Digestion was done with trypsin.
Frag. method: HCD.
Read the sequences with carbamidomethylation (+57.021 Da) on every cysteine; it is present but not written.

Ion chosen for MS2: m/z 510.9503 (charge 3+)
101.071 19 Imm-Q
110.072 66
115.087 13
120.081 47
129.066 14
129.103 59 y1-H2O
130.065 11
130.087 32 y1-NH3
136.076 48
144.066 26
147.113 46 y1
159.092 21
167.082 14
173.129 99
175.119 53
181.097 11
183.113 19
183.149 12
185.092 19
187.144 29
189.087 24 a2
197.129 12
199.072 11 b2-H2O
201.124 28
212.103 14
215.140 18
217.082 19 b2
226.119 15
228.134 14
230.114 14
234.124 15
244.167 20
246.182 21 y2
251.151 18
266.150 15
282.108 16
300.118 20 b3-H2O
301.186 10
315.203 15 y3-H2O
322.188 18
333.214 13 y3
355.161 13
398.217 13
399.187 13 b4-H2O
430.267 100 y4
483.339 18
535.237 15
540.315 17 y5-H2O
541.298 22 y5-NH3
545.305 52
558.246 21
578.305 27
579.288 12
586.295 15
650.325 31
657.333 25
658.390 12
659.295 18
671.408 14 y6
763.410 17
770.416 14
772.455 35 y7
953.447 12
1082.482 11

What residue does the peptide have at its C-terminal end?
Lysine [K].

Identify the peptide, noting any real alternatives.
  DTTVQTLTLQPSVK: almost certain, 99%